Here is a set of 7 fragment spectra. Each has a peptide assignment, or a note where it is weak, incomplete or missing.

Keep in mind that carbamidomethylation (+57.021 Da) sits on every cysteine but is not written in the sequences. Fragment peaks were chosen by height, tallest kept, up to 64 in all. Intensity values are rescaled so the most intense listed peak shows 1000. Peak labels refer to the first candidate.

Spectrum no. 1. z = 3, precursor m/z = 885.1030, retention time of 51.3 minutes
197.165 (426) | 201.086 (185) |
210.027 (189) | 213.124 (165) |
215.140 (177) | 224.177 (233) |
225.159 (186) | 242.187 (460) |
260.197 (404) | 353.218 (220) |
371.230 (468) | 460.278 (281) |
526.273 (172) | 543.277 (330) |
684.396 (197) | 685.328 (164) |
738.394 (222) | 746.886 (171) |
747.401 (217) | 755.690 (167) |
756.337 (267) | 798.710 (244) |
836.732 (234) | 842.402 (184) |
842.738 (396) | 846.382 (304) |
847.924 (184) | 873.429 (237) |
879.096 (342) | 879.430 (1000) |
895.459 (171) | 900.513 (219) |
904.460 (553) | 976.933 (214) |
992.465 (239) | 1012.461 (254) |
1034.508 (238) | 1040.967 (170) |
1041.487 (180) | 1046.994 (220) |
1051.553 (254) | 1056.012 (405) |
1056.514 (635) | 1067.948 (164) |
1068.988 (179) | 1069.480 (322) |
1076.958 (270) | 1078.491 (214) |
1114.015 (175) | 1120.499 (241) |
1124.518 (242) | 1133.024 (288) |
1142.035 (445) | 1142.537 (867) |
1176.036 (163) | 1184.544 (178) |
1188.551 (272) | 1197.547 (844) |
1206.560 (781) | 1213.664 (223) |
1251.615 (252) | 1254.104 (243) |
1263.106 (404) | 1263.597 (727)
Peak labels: -
Best match: not identified

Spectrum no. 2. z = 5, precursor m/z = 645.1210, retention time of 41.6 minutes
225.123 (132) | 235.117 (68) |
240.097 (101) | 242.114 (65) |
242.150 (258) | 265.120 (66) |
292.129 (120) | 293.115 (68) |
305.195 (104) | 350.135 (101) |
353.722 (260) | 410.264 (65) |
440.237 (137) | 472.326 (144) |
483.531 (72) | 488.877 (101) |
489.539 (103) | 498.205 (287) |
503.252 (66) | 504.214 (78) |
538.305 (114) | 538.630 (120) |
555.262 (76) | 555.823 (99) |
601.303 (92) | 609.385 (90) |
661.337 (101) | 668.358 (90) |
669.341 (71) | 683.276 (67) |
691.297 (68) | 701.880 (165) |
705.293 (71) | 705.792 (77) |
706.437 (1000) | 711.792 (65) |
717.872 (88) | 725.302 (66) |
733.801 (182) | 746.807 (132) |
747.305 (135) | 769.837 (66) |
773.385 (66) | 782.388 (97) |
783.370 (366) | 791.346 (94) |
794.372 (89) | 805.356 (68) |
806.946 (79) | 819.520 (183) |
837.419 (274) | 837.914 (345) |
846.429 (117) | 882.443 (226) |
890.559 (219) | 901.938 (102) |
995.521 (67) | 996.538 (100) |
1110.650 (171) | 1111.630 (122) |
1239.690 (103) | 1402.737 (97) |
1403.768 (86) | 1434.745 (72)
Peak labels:
ion	m/z
y4	472.326
y5	609.385
y5^2+	305.195
y6	706.437
y6^2+	353.722
y7	819.520
y7^2+	410.264
y8	890.559
y10	1110.650
y10^2+	555.823
y11	1239.690
y12	1402.737
y12^2+	701.880
y14^2+	806.946
y14^3+	538.305
b14^2+	705.293
b16^2+	805.356
b3-H2O	242.114
b15-H2O^2+	746.807
int GYA	292.129
int YEG	350.135
int PIYE	503.252
b14^2+ isotope	705.792
b15-H2O^2+ isotope	747.305
Best match: TTGIVMDSGDGVTHTVPIYEGYALPHAILR + a potassium ion in place of a proton (+37.956 Da) (site open) - weak

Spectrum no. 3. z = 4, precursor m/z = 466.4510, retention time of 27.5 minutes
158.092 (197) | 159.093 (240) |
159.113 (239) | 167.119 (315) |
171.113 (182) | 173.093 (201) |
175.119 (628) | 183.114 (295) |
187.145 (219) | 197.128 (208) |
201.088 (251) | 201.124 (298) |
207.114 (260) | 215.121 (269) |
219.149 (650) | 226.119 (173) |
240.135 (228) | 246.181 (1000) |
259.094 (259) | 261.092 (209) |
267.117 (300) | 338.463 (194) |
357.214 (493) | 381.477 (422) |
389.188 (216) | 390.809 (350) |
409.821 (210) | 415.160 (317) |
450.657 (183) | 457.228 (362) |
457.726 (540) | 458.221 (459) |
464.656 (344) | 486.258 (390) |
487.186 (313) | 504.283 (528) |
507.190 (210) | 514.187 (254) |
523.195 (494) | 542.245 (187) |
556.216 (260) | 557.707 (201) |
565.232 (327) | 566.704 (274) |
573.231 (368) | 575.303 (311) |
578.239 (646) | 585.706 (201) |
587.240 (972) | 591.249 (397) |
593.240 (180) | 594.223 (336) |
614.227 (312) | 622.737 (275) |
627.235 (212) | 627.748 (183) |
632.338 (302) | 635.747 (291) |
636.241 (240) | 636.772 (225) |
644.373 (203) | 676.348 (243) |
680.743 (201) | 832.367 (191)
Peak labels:
ion	m/z
y2	246.181
y5	575.303
y6	676.348
y10^2+	587.240
y11^2+	636.772
b3	389.188
b5	591.249
b10^2+	594.223
y3-H2O	357.214
y4-H2O	486.258
y10-H2O^2+	578.239
b4-NH3	487.186
b5-H2O	573.231
b10-NH3^2+	585.706
b11-H2O^2+	635.747
b11-NH3^2+	636.241
Best match: KMEDSVGCLETAEEVK with a calcium ion in place of two protons (+37.947 Da) (unlocalised) - weak

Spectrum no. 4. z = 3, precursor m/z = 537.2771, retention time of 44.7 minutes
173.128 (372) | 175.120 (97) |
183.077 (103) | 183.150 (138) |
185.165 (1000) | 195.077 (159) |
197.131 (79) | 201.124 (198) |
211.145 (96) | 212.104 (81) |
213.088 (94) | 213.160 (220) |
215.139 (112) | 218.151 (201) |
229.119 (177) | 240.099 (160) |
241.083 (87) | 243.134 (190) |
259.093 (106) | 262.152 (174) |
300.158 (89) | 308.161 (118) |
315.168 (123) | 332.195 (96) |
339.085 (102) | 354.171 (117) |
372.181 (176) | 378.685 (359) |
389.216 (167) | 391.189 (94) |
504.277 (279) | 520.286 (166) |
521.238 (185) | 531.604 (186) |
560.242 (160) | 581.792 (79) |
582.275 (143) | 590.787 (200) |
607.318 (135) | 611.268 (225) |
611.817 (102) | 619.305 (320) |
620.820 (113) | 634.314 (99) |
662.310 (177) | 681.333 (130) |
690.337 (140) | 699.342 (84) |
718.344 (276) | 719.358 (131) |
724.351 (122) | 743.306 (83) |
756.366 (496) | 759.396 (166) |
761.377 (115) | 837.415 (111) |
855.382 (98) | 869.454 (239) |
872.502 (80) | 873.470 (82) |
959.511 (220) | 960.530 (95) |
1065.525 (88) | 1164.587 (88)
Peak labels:
ion	m/z
y2	218.151
y3	332.195
y4	389.216
y6	607.318
y13^2+	699.342
b2	213.160
b7	761.377
y2-NH3	201.124
y3-NH3	315.168
y4-NH3	372.181
y7-H2O	718.344
y13-H2O^2+	690.337
a2	185.165
p-NH3^3+	531.604
Best match: IVEANPLLEAFGNAK plus an aluminium ion in place of three protons (+23.958 Da), site not determined - weak

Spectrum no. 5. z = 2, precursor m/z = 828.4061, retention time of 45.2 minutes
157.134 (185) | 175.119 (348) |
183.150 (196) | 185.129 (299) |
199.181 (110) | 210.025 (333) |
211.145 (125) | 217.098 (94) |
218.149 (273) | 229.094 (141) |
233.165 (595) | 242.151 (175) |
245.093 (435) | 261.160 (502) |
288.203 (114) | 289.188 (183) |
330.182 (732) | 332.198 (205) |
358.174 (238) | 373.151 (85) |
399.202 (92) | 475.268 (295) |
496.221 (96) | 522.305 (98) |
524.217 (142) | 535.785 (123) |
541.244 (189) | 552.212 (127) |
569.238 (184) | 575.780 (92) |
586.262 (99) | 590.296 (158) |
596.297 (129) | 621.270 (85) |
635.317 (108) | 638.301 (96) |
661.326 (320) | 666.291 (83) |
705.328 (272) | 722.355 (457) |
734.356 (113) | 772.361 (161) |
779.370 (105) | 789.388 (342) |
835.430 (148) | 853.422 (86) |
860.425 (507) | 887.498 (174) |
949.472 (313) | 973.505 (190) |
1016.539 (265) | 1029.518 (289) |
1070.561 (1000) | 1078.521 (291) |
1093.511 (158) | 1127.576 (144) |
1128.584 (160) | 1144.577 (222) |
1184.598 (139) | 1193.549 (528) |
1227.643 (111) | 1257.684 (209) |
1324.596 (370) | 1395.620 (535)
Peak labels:
ion	m/z
y2	218.149
y3	289.188
y4	475.268
y5	590.296
y6	661.326
y7	789.388
y8	860.425
y9	973.505
y10	1070.561
y10^2+	535.785
y11	1184.598
b2	245.093
b3	358.174
b5	586.262
y7-NH3	772.361
b5-NH3	569.238
b6-NH3	666.291
b7-NH3	779.370
a2	217.098
a3	330.182
int ADW	373.151
Best match: N[Ammonia-loss]FINNPLAQADWAAK - weak

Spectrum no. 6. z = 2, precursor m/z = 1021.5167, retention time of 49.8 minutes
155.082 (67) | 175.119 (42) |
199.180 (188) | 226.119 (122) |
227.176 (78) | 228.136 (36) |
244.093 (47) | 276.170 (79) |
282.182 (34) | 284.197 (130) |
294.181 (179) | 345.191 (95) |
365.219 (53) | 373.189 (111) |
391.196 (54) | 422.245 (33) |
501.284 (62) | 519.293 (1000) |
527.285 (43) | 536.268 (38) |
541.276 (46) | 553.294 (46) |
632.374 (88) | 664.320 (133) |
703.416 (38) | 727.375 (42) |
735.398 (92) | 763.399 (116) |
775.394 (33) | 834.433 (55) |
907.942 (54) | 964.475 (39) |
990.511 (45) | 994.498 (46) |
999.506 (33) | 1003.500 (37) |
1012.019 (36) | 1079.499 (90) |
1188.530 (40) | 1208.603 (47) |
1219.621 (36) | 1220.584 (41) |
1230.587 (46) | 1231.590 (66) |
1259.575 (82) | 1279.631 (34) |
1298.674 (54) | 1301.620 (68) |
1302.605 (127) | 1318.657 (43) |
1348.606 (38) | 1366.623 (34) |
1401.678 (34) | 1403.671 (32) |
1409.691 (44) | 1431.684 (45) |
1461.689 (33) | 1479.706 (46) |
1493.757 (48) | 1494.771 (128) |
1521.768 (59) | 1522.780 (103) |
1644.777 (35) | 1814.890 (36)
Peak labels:
ion	m/z
y2	294.181
y3	365.219
y4	422.245
y5	519.293
y6	632.374
y7	703.416
y12	1208.603
y13	1279.631
b2	227.176
b3	284.197
b5	536.268
b6	664.320
b7	763.399
b8	834.433
y2-H2O	276.170
y10-NH3	1003.500
a2	199.180
a7	735.398
int PG	155.082
int PGA	226.119
int QV	228.136
int ALP	282.182
int PGAF	373.189
Best match: IIGLDQVAGMSETALPGAFK + an aluminium ion in place of three protons (+23.958 Da) (site open) - strong

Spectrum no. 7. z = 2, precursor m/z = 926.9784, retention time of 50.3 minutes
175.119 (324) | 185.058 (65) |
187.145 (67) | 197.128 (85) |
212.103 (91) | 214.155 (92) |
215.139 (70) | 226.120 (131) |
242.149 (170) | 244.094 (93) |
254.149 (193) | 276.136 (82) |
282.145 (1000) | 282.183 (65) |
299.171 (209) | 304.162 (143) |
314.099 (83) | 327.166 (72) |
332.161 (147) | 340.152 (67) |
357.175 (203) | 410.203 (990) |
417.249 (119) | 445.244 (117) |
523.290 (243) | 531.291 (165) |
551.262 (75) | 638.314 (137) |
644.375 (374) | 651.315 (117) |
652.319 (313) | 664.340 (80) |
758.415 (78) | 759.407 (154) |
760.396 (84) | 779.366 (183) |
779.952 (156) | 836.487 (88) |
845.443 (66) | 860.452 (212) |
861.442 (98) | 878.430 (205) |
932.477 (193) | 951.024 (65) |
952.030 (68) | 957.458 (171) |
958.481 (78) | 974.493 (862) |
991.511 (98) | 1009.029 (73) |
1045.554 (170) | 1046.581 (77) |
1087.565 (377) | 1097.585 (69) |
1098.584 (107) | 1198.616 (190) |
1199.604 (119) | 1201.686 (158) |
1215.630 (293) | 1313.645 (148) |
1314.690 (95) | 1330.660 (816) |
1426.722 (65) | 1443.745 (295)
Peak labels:
ion	m/z
y1	175.119
y2	304.162
y3	417.249
y4	531.291
y5	644.375
y6	759.407
y7	860.452
y8	974.493
y9	1087.565
y10	1215.630
y11	1330.660
y12	1443.745
b3	282.145
b4	410.203
b5	523.290
b6	638.314
y8-NH3	957.458
y10-NH3	1198.616
y11-NH3	1313.645
y12-NH3	1426.722
b8-H2O	861.442
a3	254.149
int LQ-CO	214.155
int LQ	242.149
int DQ	244.094
int QID	357.175
Best match: AN[Ammonia-loss]LQIDQINTDLNLER - weak; alternatively ANLQ[Ammonia-loss]IDQINTDLNLER - very weak
Same sequence; the site is what is uncertain.

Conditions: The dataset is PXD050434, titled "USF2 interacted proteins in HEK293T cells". The specimen is from Homo sapiens. GFP-USF2 overexpressed in HEK293T; GFP-Trap magnetic bead pull-down; eluates purified and analysed by LC-MS/MS on an Orbitrap Exploris 240. Conditions of this sample: strain: HEK293T; material: cells; genotype: overexpression of GFP-USF2; treatment: GFP-Trap pull-down (bait GFP-USF2); extract: GFP-Trap eluate. The digestion used trypsin. Acquisition: HCD on Orbitrap Exploris 240.